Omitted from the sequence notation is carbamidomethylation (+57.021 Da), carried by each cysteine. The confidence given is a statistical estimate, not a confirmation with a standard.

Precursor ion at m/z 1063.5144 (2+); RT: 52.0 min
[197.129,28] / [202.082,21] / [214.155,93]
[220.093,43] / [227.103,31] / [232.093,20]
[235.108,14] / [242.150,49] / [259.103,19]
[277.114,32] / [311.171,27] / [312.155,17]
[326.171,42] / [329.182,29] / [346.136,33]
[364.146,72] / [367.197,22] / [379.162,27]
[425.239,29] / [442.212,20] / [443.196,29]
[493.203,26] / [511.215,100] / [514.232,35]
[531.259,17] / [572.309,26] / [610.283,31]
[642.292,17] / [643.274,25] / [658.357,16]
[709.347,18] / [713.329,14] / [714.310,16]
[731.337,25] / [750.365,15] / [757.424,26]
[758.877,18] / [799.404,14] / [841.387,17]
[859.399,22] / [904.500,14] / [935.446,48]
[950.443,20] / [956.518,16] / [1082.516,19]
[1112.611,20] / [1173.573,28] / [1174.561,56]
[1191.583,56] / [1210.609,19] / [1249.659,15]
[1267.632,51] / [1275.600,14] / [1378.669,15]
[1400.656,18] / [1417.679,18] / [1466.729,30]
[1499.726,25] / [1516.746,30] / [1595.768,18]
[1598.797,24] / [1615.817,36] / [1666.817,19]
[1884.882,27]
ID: QISMAEAQGKFPEVVFSGSN (prob. 0.99)
Modified residues: none; Precursor mass error: -0.4 ppm; Explained intensity: 90%; Backbone bonds with an ion: 16 of 19; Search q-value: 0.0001; Species: Synechocystis sp.; Observed mass: 2125.014 Da; Order not fixed by the main ion series: Q1-I2, P12-E13, S19-N20
Interpreted peaks: 202.08 is y2-H2O+, 214.16 is a2+, 220.09 is y2+, 227.10 is int PE, 232.09 is int SGS, 235.11 is int FS, 242.15 is b2+, 259.10 is y3-H2O+, 277.11 is y3+, 311.17 is b3-H2O+, 312.16 is b3-NH3+, 326.17 is int PEV, 329.18 is b3+, 346.14 is y4-H2O+, 364.15 is y4+, 379.16 is int FSGS, 425.24 is int PEVV, 442.21 is b4-H2O+, 443.20 is b4-NH3+, 493.20 is y5-H2O+, 511.22 is y5+, 514.23 is b5-NH3+, 531.26 is b5+, 572.31 is int PEVVF, 610.28 is y6+, 642.29 is b6-H2O+, 643.27 is b6-NH3+, 709.35 is y7+, 713.33 is b7-H2O+, 714.31 is b7-NH3+, 731.34 is b7+, 750.37 is b14-NH3++, 758.88 is b14++, 799.40 is b15-H2O++, 841.39 is b8-H2O+, 859.40 is b8+, 935.45 is y9+, 1082.52 is y10+, 1173.57 is b11-H2O+, 1174.56 is b11-NH3+, 1191.58 is b11+, 1210.61 is y11+, 1267.63 is y12+, 1378.67 is y13-NH3+, 1400.66 is b13-NH3+, 1417.68 is b13+, 1466.73 is y14+, 1499.73 is b14-NH3+, 1516.75 is b14+, 1595.77 is y15+, 1598.80 is b15-NH3+, 1615.82 is b15+, 1666.82 is y16+, 1884.88 is y18+

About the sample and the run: The sample analysed here came from Synechocystis sp. PCC 6803 substr. GT-I. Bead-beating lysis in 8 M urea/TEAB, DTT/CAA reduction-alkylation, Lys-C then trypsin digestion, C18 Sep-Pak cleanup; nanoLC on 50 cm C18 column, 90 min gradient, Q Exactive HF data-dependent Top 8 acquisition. The sample: strain: PCC 6803 substrain GT-I; material: cells; medium: BG-11; setting: turbidostat photobioreactor, artificial day-night light regime, 7% CO2. The digest was prepared with trypsin. Instrument: Q Exactive HF, HCD.